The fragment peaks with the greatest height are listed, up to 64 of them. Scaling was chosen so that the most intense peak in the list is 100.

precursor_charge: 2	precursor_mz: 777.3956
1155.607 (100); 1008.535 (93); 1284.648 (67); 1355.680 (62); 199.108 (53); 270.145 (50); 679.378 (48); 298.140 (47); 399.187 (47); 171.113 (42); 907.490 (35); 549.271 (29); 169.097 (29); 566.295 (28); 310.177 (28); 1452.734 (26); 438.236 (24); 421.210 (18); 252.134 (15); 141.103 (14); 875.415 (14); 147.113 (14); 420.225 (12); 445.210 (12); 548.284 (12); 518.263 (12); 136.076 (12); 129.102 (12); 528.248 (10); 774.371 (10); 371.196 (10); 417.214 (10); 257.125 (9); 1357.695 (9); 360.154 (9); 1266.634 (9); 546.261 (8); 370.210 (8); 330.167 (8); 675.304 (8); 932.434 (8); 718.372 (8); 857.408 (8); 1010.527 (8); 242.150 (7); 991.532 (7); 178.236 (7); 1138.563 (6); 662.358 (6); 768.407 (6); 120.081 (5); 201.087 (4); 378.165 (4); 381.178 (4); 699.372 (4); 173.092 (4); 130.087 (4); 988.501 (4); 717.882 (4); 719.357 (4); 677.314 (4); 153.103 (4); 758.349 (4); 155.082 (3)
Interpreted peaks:
m/z 147.113: y(1) +K
m/z 310.177: y(2) +Y
m/z 438.236: y(3) +Q
m/z 566.295: y(4) +Q
m/z 679.378: y(5) +L
m/z 907.490: y(7) +EV
m/z 1008.535: y(8) +T
m/z 1155.607: y(9) +F
m/z 1284.648: y(10) +E
m/z 1355.680: y(11) +A
m/z 1452.734: y(12) +P
m/z 199.108: b(2) +TP
m/z 270.145: b(3) +A
m/z 399.187: b(4) +E
m/z 546.261: b(5) +F
m/z 875.415: b(8) +TEV
m/z 988.501: b(9) +L
m/z 129.102: y(1)-H2O
m/z 130.087: y(1)-NH3
m/z 420.225: y(3)-H2O
m/z 421.210: y(3)-NH3
m/z 548.284: y(4)-H2O
m/z 549.271: y(4)-NH3
m/z 662.358: y(5)-NH3
m/z 1266.634: y(10)-H2O
m/z 252.134: b(3)-H2O
m/z 381.178: b(4)-H2O
m/z 528.248: b(5)-H2O
m/z 857.408: b(8)-H2O
m/z 171.113: a(2)
m/z 242.150: a(3)
m/z 518.263: a(5)
m/z 141.103: internal-PA-CO
m/z 169.097: internal-PA
m/z 173.092: internal-AE-CO
m/z 201.087: internal-AE
m/z 257.125: internal-QQ
m/z 298.140: internal-PAE
m/z 330.167: internal-TEV
m/z 360.154: internal-EFT-H2O
m/z 370.210: internal-LQQ
m/z 378.165: internal-EFT
m/z 445.210: internal-PAEF
m/z 675.304: internal-PAEFTE
m/z 120.081: immonium F
m/z 136.076: immonium Y
Possible sequences:
  TPAEFTEVLQQYK (very strong, 99%)
Modifications: none
Monoisotopic mass: 1552.7773 Da
Cleavages seen: 11 of 12
Neutral mass: 1552.777 Da

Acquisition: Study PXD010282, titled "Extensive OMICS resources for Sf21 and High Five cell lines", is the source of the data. Organisms in this study: Spodoptera frugiperda and Trichoplusia ni. The sample: strain: High Five; material: cells; extract: tryptic peptides, high pH reversed-phase prefractionated; method: MaxQuant Andromeda peak list, HCD FTMS. Protein cleavage by trypsin. These are deconvoluted peaks, so an ion of higher charge, the precursor included, can appear at its 1+ m/z.